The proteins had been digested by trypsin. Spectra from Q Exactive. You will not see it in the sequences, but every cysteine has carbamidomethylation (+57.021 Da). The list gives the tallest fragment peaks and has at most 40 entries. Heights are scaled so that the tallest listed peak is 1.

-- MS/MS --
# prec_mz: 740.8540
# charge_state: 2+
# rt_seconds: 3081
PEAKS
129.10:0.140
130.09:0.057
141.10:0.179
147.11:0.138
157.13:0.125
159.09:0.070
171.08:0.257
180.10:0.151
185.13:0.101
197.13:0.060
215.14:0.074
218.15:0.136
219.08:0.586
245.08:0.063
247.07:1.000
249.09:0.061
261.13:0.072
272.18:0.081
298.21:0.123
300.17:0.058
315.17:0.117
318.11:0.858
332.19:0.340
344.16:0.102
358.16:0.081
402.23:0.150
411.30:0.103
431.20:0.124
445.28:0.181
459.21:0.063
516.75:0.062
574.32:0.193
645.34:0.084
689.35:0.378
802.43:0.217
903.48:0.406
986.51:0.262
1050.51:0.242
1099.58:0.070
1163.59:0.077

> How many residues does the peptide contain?
The peptide has 13 residues.

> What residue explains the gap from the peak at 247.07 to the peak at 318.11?
The gap is 71.04, which matches alanine (A), residue mass 71.04.

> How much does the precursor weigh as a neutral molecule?
A neutral mass of 1479.693 Da follows from (m/z − 1.00728) × 2.

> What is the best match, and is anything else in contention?
DMALM(ox)TIDEINAK, probability 0.99

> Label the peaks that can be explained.
247.07  b2
318.11  b3
219.08  a2
903.48  y8
689.35  y6
332.19  y3
986.51  y9-CH4SO
1050.51  y9
802.43  y7
574.32  y5
445.28  y4
129.10  y1-H2O
147.11  y1
218.15  y2
157.13  internal-AL-CO
431.20  b4
315.17  y3-NH3
185.13  internal-AL
358.16  internal-IDE
1163.59  y10
215.14  internal-TI
261.13  internal-LM(ox)
459.21  internal-TIDE
245.08  internal-DE
516.75  y9-H2O++
249.09  internal-M(ox)T
197.13  internal-TI-H2O
130.09  y1-NH3

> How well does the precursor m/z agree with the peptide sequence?
The expected m/z is 740.8547, making the error -1.0 ppm.